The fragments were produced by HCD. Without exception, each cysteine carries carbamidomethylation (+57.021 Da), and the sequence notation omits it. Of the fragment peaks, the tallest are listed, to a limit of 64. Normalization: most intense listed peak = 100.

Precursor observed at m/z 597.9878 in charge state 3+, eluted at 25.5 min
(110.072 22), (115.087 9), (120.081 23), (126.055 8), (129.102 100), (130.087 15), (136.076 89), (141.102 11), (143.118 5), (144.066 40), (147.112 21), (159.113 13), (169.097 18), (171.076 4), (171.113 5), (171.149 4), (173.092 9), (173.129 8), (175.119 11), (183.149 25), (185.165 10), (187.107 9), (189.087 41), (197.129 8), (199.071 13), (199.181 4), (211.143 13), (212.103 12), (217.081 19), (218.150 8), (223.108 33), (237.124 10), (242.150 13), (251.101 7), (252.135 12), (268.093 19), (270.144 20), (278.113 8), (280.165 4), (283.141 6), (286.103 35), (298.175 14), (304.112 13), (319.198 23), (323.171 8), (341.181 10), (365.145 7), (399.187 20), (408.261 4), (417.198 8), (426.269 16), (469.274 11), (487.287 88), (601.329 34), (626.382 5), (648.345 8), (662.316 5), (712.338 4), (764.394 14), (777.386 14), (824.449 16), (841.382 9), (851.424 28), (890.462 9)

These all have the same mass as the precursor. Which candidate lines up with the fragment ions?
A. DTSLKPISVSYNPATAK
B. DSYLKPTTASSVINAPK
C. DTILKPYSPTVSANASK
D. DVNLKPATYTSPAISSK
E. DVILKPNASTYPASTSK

A

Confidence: very high
Peak labels:
  147.112 y1
  218.150 y2
  319.198 y3
  487.287 y5
  601.329 y6
  764.394 y7
  851.424 y8
  217.081 b2
  304.112 b3
  417.198 b4
  129.102 y1-H2O
  130.087 y1-NH3
  187.107 y4-NH3²⁺
  469.274 y5-H2O
  199.071 b2-H2O
  286.103 b3-H2O
  399.187 b4-H2O
  824.449 b8-H2O
  189.087 a2
  141.102 internal PA-CO
  169.097 internal PA
  173.092 internal AT
  183.149 internal PI-CO
  211.143 internal PI
  212.103 internal NP
  223.108 internal SY-CO
  251.101 internal SY
  252.135 internal PAT-H2O
  270.144 internal PAT
  278.113 internal YN
  280.165 internal PIS-H2O
  283.141 internal NPA
  298.175 internal PIS
  341.181 internal PATA
  365.145 internal SYN
  426.269 internal SLKP
  136.076 imm(Y)